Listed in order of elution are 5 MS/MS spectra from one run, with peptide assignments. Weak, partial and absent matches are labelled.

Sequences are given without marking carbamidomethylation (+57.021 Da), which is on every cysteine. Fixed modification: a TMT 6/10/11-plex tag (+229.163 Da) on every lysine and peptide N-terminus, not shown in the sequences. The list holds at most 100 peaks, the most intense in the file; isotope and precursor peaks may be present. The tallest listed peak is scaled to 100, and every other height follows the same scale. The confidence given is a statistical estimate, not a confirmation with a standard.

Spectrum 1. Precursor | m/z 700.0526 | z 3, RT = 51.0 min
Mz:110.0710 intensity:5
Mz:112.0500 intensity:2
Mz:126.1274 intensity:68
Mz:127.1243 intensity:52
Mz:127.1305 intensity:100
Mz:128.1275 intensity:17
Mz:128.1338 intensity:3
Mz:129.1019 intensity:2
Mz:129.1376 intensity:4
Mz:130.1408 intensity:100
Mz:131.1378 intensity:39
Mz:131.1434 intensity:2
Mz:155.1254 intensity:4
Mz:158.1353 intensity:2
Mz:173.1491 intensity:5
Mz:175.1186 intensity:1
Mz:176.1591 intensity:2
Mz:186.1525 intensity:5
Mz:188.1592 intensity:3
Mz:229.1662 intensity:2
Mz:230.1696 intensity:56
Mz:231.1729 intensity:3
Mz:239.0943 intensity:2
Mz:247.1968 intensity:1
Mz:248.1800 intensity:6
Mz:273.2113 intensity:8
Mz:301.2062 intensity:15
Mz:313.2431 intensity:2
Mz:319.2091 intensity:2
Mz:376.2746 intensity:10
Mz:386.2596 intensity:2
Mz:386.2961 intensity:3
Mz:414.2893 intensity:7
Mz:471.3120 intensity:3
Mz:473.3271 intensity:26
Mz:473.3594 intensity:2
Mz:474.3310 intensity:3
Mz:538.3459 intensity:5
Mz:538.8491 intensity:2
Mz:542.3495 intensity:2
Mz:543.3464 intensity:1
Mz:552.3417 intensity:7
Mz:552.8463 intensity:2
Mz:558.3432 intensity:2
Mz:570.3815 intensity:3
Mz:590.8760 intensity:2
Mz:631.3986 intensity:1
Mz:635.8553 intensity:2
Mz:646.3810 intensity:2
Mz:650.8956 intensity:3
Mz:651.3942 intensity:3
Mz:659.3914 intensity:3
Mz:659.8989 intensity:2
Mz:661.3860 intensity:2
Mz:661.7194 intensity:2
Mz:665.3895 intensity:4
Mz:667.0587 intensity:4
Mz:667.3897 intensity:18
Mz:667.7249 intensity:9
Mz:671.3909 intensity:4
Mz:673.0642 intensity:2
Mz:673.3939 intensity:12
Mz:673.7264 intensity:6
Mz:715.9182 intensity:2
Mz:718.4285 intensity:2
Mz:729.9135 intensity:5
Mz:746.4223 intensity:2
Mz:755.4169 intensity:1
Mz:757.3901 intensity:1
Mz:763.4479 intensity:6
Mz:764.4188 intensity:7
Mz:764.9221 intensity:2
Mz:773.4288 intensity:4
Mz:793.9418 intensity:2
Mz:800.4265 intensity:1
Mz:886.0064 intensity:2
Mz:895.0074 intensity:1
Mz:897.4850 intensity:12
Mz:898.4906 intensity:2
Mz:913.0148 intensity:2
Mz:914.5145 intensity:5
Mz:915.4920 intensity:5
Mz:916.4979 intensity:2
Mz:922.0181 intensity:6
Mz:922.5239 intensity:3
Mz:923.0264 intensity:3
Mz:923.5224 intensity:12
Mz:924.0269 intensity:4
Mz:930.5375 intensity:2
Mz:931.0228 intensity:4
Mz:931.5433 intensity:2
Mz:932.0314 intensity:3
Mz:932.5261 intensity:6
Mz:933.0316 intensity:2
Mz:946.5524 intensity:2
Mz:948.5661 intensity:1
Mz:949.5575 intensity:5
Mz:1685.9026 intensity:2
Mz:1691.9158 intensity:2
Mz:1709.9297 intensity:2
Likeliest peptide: AIGSTS[+79.9663]KPQ[+0.9840]ESPK (65%) or AIGSTS[+79.9663]KPQESPK as its M+1 isotope (20%)
A deamidated peptide is hard to tell from a heavier isotope of the unmodified one.
Matched peaks (first sequence): 126.1274 reporter, 127.1243 reporter, 127.1305 reporter, 128.1275 reporter, 128.1338 reporter, 129.1376 reporter, 130.1408 reporter, 131.1378 reporter, 131.1434 reporter, 230.1696 tag ion, 231.1729 tag ion isotope, 273.2113 a1, 301.2062 b1, 376.2746 y1, 386.2961 a2, 414.2893 b2, 471.3120 b3, 473.3271 y2, 474.3310 y2 isotope, 542.3495 y3-H2O, 558.3432 b4, 631.3986 a5, 659.3914 b5, 667.3897 precursor-H3PO4^3, 667.7249 precursor-H3PO4^3 isotope, 671.3909 y4-H2O, 764.4188 b11-H3PO4^2, 764.9221 b11-H3PO4^2 isotope, 793.9418 y11-H3PO4^2, 800.4265 y5-H2O, 897.4850 y6-H2O, 898.4906 y6-H2O isotope, 915.4920 y6, 916.4979 y6 isotope

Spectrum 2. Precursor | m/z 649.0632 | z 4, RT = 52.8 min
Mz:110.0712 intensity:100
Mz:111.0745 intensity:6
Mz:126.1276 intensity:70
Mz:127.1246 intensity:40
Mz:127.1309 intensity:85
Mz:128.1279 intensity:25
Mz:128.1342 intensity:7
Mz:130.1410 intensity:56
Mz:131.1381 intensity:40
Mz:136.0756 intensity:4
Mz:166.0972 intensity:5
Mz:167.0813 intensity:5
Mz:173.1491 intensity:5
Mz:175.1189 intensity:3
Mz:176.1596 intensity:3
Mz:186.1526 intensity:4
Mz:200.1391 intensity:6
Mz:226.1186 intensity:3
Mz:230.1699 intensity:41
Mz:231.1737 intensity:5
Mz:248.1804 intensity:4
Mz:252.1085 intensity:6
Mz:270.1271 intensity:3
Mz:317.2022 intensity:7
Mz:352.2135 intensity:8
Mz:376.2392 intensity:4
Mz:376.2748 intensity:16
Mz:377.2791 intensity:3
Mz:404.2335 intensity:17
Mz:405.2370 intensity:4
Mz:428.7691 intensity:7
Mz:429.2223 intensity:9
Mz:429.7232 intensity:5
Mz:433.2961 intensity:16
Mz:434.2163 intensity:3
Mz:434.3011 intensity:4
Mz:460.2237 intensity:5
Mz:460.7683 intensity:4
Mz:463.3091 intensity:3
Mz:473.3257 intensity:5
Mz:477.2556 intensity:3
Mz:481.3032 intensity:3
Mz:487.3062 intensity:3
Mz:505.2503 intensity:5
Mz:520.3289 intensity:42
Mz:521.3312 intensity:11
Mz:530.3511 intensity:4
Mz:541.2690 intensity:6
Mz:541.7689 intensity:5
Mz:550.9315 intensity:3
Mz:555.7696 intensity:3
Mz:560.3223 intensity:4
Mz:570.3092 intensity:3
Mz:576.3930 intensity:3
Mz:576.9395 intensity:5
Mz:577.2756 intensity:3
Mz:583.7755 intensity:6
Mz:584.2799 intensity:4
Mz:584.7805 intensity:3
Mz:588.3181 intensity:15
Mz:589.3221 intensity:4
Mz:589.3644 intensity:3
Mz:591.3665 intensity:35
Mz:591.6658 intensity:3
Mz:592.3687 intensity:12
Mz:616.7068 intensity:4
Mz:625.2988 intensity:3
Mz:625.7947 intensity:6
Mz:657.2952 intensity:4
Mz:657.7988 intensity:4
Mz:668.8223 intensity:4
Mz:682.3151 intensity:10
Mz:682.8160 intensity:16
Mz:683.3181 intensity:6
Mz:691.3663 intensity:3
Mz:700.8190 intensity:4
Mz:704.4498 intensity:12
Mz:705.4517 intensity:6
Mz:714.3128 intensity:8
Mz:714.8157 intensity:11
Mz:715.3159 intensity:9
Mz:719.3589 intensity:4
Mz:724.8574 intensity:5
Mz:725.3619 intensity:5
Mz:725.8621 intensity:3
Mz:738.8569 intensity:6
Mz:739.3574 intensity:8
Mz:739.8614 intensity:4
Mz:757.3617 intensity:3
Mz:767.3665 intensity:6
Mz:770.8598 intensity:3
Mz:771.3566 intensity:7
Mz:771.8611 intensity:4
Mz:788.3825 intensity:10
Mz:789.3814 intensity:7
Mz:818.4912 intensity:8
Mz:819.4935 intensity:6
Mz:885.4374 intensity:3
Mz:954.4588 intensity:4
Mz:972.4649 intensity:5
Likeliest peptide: SSPSMSPS[+79.9663]HGM[+15.9949]NIHNLASGK (99%)
Matched peaks: 110.0712 imm H, 111.0745 imm H isotope, 126.1276 reporter, 127.1246 reporter, 127.1309 reporter, 128.1279 reporter, 128.1342 reporter, 130.1410 reporter, 131.1381 reporter, 230.1699 tag ion, 231.1737 tag ion isotope, 252.1085 internal-HN, 317.2022 b1, 376.2392 a2, 376.2748 y1, 377.2791 y1 isotope, 404.2335 b2, 405.2370 b2 isotope, 433.2961 y2, 434.3011 y2 isotope, 520.3289 y3, 521.3312 y3 isotope, 560.3223 a4, 570.3092 b4-H2O, 583.7755 b10-H3PO4^2, 584.2799 b10-H3PO4^2 isotope, 584.7805 b10-H3PO4^2 2nd isotope, 588.3181 b4, 589.3221 b4 isotope, 591.3665 y4, 592.3687 y4 isotope, 657.2952 b11-H3PO4^2, 657.7988 b11-H3PO4^2 isotope, 691.3663 a5, 704.4498 y5, 705.4517 y5 isotope, 714.3128 b12-H3PO4^2, 714.8157 b12-H3PO4^2 isotope, 715.3159 b12-H3PO4^2 2nd isotope, 719.3589 b5, 770.8598 b13-H3PO4^2, 788.3825 b6-H2O, 789.3814 b6-H2O isotope, 818.4912 y6, 819.4935 y6 isotope, 885.4374 b7-H2O, 972.4649 b8-H3PO4

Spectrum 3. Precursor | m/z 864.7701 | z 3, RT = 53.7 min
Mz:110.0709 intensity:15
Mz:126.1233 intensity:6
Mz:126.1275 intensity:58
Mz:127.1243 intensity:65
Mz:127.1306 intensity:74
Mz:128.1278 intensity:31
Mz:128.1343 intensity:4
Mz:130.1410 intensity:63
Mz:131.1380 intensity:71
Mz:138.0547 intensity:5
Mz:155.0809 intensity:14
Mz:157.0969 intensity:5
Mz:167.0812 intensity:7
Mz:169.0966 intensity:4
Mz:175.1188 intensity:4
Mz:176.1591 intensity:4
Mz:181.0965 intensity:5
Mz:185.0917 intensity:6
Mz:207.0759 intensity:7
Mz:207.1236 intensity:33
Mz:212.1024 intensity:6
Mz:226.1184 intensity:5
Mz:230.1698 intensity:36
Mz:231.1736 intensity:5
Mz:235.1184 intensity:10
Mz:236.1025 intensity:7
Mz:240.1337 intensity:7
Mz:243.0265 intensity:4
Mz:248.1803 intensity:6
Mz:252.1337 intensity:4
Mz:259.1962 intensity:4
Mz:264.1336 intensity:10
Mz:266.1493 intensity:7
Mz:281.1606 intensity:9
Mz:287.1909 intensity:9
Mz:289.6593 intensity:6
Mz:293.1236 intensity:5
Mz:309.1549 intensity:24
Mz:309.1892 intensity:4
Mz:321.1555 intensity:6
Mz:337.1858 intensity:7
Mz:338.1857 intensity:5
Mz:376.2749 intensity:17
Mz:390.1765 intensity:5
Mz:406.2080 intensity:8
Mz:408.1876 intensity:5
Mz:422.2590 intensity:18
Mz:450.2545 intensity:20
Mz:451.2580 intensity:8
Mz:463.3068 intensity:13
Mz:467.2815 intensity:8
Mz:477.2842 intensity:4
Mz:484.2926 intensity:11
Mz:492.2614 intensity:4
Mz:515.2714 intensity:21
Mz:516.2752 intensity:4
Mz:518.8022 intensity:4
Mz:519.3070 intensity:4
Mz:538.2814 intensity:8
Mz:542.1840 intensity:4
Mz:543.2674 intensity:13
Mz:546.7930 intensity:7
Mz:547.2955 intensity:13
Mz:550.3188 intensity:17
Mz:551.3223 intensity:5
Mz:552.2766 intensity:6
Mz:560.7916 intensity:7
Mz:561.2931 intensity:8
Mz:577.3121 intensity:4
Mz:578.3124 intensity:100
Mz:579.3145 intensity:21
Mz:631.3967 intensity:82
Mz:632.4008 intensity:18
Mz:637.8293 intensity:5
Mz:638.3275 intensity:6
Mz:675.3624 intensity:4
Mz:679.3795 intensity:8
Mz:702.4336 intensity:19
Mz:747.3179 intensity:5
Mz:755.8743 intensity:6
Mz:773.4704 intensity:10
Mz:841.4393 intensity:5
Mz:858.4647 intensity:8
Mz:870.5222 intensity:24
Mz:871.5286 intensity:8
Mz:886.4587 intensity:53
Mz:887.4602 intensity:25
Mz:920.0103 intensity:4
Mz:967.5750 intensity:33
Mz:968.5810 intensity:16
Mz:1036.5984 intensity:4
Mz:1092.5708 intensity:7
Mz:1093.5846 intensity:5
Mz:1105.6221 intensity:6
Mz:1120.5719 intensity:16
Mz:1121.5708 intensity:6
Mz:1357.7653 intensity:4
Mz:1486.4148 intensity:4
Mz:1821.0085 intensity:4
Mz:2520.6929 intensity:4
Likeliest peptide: GYQPPNPHPGPSS[+79.9663]PPAAPASK (95%)
Matched peaks: 110.0709 imm H, 126.1233 reporter, 126.1275 reporter, 127.1243 reporter, 127.1306 reporter, 128.1278 reporter, 128.1343 reporter, 130.1410 reporter, 131.1380 reporter, 155.0809 internal-PG, 157.0969 internal-PS-CO, 167.0812 internal-PS-H2O, 169.0966 internal-PA, 185.0917 internal-PS, 207.1236 internal-PH-CO, 212.1024 internal-PN, 226.1184 internal-QP, 230.1698 tag ion, 231.1736 tag ion isotope, 235.1184 internal-PH, 240.1337 internal-PAA, 252.1337 internal-PGP, 259.1962 a1, 266.1493 internal-PPA, 287.1909 b1, 309.1549 internal-PPN, 337.1858 internal-PPAA, 376.2749 y1, 406.2080 internal-PPNP, 422.2590 a2, 450.2545 b2, 451.2580 b2 isotope, 463.3068 y2, 484.2926 y8^2, 518.8022 y9-H3PO4^2, 519.3070 y9-H3PO4^2 isotope, 543.2674 internal-PPNPH, 550.3188 a3, 551.3223 a3 isotope, 552.2766 b8-NH3^2, 560.7916 b8^2, 561.2931 b8^2 isotope, 578.3124 b3, 579.3145 b3 isotope, 631.3967 y4, 632.4008 y4 isotope, 637.8293 b10^2, 638.3275 b10^2 isotope, 675.3624 b4, 702.4336 y5, 773.4704 y6, 858.4647 a6, 870.5222 y7, 871.5286 y7 isotope, 886.4587 b6, 887.4602 b6 isotope, 967.5750 y8, 968.5810 y8 isotope, 1036.5984 y9-H3PO4, 1092.5708 a8, 1120.5719 b8, 1121.5708 b8 isotope

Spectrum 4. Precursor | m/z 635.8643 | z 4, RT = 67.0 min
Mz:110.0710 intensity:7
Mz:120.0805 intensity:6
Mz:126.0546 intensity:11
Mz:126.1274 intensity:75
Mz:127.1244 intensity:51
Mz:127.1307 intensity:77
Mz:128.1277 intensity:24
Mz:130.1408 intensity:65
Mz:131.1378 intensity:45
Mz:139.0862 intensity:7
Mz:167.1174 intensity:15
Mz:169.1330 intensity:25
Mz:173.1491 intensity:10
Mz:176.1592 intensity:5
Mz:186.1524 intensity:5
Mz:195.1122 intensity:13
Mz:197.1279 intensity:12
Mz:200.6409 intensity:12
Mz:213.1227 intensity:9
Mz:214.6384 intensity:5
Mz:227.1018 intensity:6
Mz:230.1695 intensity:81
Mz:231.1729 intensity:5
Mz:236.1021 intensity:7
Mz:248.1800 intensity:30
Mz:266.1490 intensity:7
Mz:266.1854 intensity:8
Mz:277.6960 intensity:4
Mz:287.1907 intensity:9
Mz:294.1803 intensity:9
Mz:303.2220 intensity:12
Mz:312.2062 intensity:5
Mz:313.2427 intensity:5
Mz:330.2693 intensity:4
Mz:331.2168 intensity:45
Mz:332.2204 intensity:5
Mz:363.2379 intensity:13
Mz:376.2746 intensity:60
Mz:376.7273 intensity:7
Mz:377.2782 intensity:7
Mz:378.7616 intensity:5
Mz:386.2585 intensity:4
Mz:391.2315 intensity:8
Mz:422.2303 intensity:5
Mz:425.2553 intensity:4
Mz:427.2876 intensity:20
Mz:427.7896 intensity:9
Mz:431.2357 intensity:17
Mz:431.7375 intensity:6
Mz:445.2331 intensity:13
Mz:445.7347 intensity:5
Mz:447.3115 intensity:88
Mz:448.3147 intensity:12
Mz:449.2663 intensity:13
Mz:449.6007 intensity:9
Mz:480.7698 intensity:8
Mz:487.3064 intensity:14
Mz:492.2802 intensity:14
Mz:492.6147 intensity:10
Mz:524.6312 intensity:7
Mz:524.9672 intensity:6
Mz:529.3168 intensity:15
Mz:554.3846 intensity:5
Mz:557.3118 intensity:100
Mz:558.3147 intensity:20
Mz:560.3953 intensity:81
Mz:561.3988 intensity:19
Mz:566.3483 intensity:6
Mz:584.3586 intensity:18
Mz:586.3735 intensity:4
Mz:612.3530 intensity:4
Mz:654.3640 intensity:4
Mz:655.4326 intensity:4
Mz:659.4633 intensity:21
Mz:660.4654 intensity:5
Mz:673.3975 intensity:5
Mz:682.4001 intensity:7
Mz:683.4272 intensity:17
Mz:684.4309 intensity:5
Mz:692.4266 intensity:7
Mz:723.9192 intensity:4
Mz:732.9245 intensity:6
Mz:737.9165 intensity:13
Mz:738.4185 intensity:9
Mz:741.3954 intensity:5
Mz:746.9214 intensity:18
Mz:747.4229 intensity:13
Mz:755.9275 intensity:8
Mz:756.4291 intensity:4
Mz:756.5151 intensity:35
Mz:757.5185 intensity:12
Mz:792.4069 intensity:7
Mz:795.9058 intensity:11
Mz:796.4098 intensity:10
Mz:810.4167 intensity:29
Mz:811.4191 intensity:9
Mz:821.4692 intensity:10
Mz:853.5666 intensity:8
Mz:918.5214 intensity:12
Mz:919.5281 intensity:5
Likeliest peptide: TPEPSS[+79.9663]PVKEPPPVLAK (98%)
Matched peaks: 126.1274 reporter, 127.1244 reporter, 127.1307 reporter, 128.1277 reporter, 130.1408 reporter, 131.1378 reporter, 167.1174 internal-PP-CO, 169.1330 internal-PV-CO, 195.1122 internal-PP, 197.1279 internal-PV, 227.1018 internal-PE, 230.1695 tag ion, 231.1729 tag ion isotope, 294.1803 internal-PPV, 303.2220 a1, 331.2168 b1, 332.2204 b1 isotope, 376.2746 y1, 377.2782 y1 isotope, 378.7616 y5^2, 391.2315 internal-PPPV, 427.2876 y6^2, 427.7896 y6^2 isotope, 447.3115 y2, 448.3147 y2 isotope, 487.3064 internal-KE, 529.3168 a3, 554.3846 internal-PVK, 557.3118 b3, 558.3147 b3 isotope, 560.3953 y3, 561.3988 y3 isotope, 566.3483 internal-KEP-H2O, 584.3586 internal-KEP, 586.3735 internal-VKE, 654.3640 b4, 659.4633 y4, 660.4654 y4 isotope, 682.4001 b9-H3PO4^2, 683.4272 internal-PVKE, 684.4309 internal-PVKE isotope, 741.3954 b5, 746.9214 b10-H3PO4^2, 747.4229 b10-H3PO4^2 isotope, 756.5151 y5, 757.5185 y5 isotope, 795.9058 b10^2, 796.4098 b10^2 isotope, 810.4167 b6-H3PO4, 811.4191 b6-H3PO4 isotope, 853.5666 y6

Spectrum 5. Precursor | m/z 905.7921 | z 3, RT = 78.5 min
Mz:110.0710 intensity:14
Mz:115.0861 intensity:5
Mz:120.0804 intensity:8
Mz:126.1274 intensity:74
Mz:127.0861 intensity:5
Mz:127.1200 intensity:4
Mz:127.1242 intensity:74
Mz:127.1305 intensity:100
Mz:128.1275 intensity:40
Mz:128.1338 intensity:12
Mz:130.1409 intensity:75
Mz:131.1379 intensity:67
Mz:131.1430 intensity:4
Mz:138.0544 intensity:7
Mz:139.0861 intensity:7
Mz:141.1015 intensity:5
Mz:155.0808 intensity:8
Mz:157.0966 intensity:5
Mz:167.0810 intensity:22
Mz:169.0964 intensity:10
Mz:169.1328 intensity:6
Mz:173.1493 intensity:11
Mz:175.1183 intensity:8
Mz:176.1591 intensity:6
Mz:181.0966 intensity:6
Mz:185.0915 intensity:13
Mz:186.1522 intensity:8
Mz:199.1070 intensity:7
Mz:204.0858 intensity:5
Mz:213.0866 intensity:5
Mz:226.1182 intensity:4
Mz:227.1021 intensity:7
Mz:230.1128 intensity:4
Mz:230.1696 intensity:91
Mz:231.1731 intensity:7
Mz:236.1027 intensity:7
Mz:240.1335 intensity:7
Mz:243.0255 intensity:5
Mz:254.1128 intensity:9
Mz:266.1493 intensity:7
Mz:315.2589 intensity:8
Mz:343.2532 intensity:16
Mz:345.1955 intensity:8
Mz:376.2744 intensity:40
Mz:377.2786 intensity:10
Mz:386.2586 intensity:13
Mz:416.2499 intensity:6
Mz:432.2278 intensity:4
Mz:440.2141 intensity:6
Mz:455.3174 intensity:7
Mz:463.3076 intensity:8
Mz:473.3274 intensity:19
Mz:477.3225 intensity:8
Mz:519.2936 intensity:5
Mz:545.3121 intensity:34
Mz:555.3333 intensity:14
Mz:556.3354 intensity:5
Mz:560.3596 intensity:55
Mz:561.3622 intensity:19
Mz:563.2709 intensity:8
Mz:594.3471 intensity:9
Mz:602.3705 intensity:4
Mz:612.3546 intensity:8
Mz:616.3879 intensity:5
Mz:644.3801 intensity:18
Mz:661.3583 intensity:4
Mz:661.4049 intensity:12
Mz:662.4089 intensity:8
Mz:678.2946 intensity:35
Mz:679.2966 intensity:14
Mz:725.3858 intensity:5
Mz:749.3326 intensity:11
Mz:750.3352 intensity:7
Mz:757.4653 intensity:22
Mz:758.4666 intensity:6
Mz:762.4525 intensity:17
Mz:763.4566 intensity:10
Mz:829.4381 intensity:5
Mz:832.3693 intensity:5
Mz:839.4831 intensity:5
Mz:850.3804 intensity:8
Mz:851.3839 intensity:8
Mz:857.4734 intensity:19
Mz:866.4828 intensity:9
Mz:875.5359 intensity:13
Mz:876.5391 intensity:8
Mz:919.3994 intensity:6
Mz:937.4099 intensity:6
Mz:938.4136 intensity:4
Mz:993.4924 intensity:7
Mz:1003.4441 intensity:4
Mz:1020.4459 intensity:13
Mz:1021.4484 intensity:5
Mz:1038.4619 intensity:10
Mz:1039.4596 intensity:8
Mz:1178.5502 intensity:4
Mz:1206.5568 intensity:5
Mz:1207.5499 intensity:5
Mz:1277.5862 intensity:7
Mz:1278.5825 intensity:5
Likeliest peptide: DSMN[+0.9840]AT[+79.9663]STPAALSPSVLTTPSK (90%)
Matched peaks: 126.1274 reporter, 127.1200 reporter, 127.1242 reporter, 127.1305 reporter, 128.1275 reporter, 128.1338 reporter, 130.1409 reporter, 131.1379 reporter, 131.1430 reporter, 230.1696 tag ion, 231.1731 tag ion isotope, 240.1335 internal-PAA, 345.1955 b1, 376.2744 y1, 377.2786 y1 isotope, 432.2278 b2, 463.3076 y2, 560.3596 y3, 561.3622 y3 isotope, 563.2709 b3, 644.3801 y4-NH3, 661.4049 y4, 662.4089 y4 isotope, 678.2946 b4, 679.2966 b4 isotope, 749.3326 b5, 750.3352 b5 isotope, 762.4525 y5, 763.4566 y5 isotope, 832.3693 b6-H3PO4, 875.5359 y6, 876.5391 y6 isotope, 919.3994 b7-H3PO4, 1020.4459 b8-H3PO4, 1021.4484 b8-H3PO4 isotope

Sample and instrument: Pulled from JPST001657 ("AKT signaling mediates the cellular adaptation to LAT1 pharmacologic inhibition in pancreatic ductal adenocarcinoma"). Derived from Homo sapiens. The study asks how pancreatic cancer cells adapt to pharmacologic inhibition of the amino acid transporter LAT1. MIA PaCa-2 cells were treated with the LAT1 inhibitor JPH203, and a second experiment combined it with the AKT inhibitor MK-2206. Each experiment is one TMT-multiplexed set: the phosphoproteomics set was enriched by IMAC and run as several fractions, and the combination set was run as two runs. enzyme=trypsin. Note that the instrument was Q Exactive.